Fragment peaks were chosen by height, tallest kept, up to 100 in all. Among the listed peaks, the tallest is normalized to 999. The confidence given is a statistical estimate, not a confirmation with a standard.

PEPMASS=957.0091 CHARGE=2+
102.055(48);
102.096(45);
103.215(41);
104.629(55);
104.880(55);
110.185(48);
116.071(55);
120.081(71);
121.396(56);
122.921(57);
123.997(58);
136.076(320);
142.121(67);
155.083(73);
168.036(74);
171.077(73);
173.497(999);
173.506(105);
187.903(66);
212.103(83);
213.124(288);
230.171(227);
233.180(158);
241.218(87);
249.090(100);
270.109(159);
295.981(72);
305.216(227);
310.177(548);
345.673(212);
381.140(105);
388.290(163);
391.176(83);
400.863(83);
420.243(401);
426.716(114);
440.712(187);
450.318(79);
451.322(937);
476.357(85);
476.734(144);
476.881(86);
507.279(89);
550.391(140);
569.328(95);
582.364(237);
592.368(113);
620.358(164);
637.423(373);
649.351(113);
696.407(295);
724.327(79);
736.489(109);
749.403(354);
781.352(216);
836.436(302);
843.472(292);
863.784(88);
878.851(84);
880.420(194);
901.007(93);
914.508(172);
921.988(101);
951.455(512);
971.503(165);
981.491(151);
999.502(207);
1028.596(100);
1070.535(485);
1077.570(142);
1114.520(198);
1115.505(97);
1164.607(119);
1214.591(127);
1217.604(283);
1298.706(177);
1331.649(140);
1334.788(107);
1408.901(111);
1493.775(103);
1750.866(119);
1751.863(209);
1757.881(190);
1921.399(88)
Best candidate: [TMTpro]-N[Deamidated]SLESYAFNMK[TMTpro]
Reliability: 0.99
Molecular formula: C73[13C]14H135N15[15N]4O26S; Theoretical neutral mass: 1911.9897 Da; Matched intensity: 40%; Protein: Heat shock cognate 71 kDa protein (Hspa8, P63017); Protein positions: 540-550; Taxon: Mus musculus; Observed mass: 1912.004 Da
Fragment annotation:
451.32,y1
1070.54,b7
420.24,b1
749.40,b4
136.08,Y immonium
836.44,b5
696.41,y3
843.47,y4
1217.60,b8
582.36,y2
305.22,tag ion
999.50,b6
914.51,y5
971.50,a6
620.36,b3
981.49,b6-18
1077.57,y6
1331.65,b9
1164.61,y7
592.37,a3
1493.78,y10
507.28,b2
120.08,F immonium
102.06,E immonium

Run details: This one is from Mus musculus. Digestion enzyme: trypsin. How were the spectra acquired? On Orbitrap Fusion, using HCD.